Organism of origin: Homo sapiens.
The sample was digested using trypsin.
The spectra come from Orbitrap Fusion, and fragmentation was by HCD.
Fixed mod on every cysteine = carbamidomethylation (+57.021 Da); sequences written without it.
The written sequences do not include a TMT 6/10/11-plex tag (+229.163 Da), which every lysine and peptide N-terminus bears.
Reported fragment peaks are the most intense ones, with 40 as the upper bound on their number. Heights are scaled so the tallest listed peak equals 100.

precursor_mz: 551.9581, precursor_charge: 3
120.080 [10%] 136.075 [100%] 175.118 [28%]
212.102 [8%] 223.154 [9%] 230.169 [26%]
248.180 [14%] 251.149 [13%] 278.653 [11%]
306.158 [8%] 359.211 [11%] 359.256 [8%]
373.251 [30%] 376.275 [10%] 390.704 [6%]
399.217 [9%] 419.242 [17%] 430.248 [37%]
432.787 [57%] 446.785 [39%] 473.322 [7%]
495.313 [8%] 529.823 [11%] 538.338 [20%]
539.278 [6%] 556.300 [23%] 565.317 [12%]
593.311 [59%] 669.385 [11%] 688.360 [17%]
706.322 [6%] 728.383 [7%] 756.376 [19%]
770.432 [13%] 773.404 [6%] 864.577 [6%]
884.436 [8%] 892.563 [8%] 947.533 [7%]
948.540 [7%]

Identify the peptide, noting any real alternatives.
* EAYYQTLHLMR (0.99)

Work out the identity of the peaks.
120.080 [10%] [unknown] 136.075 [100%] [imm. Y] 175.118 [28%] [y1]
212.102 [8%] [unknown] 223.154 [9%] [internal LH-CO] 230.169 [26%] [whole tag]
248.180 [14%] [unknown] 251.149 [13%] [internal LH] 278.653 [11%] [y4++]
306.158 [8%] [y2] 359.211 [11%] [b1] 359.256 [8%] [unknown]
373.251 [30%] [unknown] 376.275 [10%] [unknown] 390.704 [6%] [unknown]
399.217 [9%] [unknown] 419.242 [17%] [y3] 430.248 [37%] [b2]
432.787 [57%] [unknown] 446.785 [39%] [unknown] 473.322 [7%] [unknown]
495.313 [8%] [unknown] 529.823 [11%] [unknown] 538.338 [20%] [unknown]
539.278 [6%] [y4-NH3] 556.300 [23%] [y4] 565.317 [12%] [a3]
593.311 [59%] [b3] 669.385 [11%] [y5] 688.360 [17%] [unknown]
706.322 [6%] [unknown] 728.383 [7%] [a4] 756.376 [19%] [b4]
770.432 [13%] [y6] 773.404 [6%] [unknown] 864.577 [6%] [unknown]
884.436 [8%] [b5] 892.563 [8%] [unknown] 947.533 [7%] [unknown]
948.540 [7%] [unknown]

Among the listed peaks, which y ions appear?
y1, y2, y3, y4, y5 and y6.

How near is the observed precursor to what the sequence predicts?
That is an error of -1.4 ppm, since the calculated m/z is 551.9589.